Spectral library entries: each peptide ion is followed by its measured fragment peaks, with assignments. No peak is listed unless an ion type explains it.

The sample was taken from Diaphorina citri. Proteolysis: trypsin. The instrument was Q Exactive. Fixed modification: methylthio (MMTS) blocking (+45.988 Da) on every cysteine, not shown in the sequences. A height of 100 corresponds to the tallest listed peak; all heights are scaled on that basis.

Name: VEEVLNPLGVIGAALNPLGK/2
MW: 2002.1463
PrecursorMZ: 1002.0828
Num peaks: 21
147.113 9 y1
201.123 17 a2
204.135 8 y2
211.143 9 internal-PL
228.134 8 internal-LN
229.118 24 b2
317.221 7 y3
325.187 9 internal-LNP
358.160 66 b3
414.270 34 y4
457.231 21 b4
528.314 10 y5
542.321 8 a5
570.315 10 b5
667.338 9 b6-NH3
840.489 22 y9
953.582 29 y10
1109.655 21 y12
1319.806 100 y14
1433.837 26 y15
1546.932 22 y16
Assignment confidence: 99%

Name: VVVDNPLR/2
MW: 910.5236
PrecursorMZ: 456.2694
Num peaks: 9
70.066 10 imm P
72.081 100 imm V
86.097 32 imm L/I
171.149 61 a2
175.119 9 y1
199.144 25 b2
499.295 14 y4
614.322 10 y5
713.392 16 y6
Assignment confidence: 99%

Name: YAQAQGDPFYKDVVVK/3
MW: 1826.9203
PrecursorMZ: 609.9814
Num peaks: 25
129.102 29 y1-H2O
130.086 15 y1-NH3
136.075 100 imm Y
147.113 26 y1
172.108 6 internal-AQ-CO
173.128 5 y3^2
200.103 29 internal-AQ
207.113 48 a2
217.134 13 internal-PF-CO
235.107 25 b2
245.127 9 internal-PF
246.181 22 y2
301.114 8 internal-QGD
314.169 6 internal-DVV
345.251 7 y3
363.165 15 b3
408.191 6 internal-PFY
444.319 6 y4
547.815 34 y9^2
633.843 6 y11^2
687.438 9 y6
733.386 9 y13^2
733.888 11 y13^2+i
997.579 8 y8
1094.618 9 y9
Assignment confidence: 99%